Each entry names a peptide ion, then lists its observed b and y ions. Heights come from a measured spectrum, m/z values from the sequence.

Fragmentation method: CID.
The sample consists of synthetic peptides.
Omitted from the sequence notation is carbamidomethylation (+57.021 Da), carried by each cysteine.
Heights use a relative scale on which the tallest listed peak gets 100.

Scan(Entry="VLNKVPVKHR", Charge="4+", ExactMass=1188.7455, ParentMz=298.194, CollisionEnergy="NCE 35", peaks=[(88.0631, 1, "y1++"), (147.4291, 1, "y3+++"), (156.5926, 4, "y2++"), (175.1190, 9, "y1+"), (180.4519, 1, "y4+++"), (212.8029, 9, "y5+++"), (213.1598, 9, "b2+"), (228.1525, 1, "b4++"), (245.8257, 6, "y6+++"), (270.1743, 1, "y4++"), (277.6867, 14, "b5++"), (288.5240, 3, "y7+++"), (293.5323, 1, "b8+++"), (312.1779, 5, "y2+"), (318.7007, 82, "y5++"), (326.5383, 34, "y8+++"), (339.2186, 10, "b9+++"), (364.2330, 100, "y9+++"), (368.2348, 4, "y6++"), (375.7473, 1, "b7++"), (432.2823, 3, "y7++"), (440.2728, 4, "y3+"), (455.2976, 5, "b4+"), (489.3038, 2, "y8++"), (508.3242, 1, "b9++"), (539.3412, 1, "y4+"), (554.3661, 1, "b5+"), (636.3940, 1, "y5+"), (651.4188, 1, "b6+"), (735.4624, 1, "y6+"), (750.4872, 1, "b7+")])

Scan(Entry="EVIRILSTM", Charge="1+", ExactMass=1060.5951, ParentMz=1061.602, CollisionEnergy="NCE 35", peaks=[(338.1380, 2, "y3+"), (342.2024, 3, "b3+"), (451.2221, 2, "y4+"), (498.3035, 40, "b4+"), (564.3062, 4, "y5+"), (611.3875, 12, "b5+"), (720.4073, 13, "y6+"), (724.4716, 14, "b6+"), (811.5036, 13, "b7+"), (833.4913, 12, "y7+"), (912.5513, 100, "b8+"), (932.5598, 90, "y8+")])

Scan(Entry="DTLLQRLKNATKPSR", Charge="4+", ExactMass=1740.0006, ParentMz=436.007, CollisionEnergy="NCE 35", peaks=[(163.1044, 1, "y4+++"), (175.1190, 4, "y1+"), (180.1055, 3, "y3++"), (217.0819, 4, "b2+"), (220.4660, 1, "y6+++"), (244.1530, 1, "y4++"), (258.4803, 1, "y7+++"), (262.1510, 2, "y2+"), (301.1786, 1, "y8+++"), (323.5344, 1, "b8+++"), (330.1660, 2, "b3+"), (330.1954, 2, "y6++"), (359.2037, 15, "y3+"), (361.5487, 1, "b9+++"), (364.2085, 1, "b6++"), (385.2278, 2, "b10+++"), (387.2169, 4, "y7++"), (390.9070, 3, "y10+++"), (418.9103, 5, "b11+++"), (443.2500, 1, "b4+"), (451.2643, 1, "y8++"), (471.2879, 48, "y12+++"), (484.7980, 2, "b8++"), (487.2987, 3, "y4+"), (493.9596, 5, "b13+++"), (507.8064, 1, "y9++"), (508.9826, 100, "y13+++"), (542.6652, 7, "y14+++"), (571.3086, 1, "b5+"), (577.3380, 1, "b10++"), (585.8569, 1, "y10++"), (588.3464, 2, "y5+"), (649.8862, 1, "y11++"), (659.3835, 1, "y6+"), (691.9094, 4, "b12++"), (706.4282, 1, "y12++"), (727.4097, 1, "b6+"), (740.4357, 1, "b13++"), (762.9703, 1, "y13++"), (773.4265, 1, "y7+"), (813.4941, 1, "y14++"), (840.4938, 1, "b7+"), (968.5887, 1, "b8+"), (1153.6688, 1, "b10+")])

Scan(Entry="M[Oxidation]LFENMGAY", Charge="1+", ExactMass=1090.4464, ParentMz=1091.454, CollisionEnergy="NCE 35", peaks=[(408.1952, 7, "b3+"), (441.1802, 4, "y4+"), (537.2377, 14, "b4+"), (555.2231, 11, "y5+"), (651.2807, 21, "b5+"), (684.2657, 10, "y6+"), (782.3212, 90, "b6+"), (831.3342, 21, "y7+"), (839.3427, 17, "b7+"), (910.3798, 100, "b8+"), (944.4182, 1, "y8+")])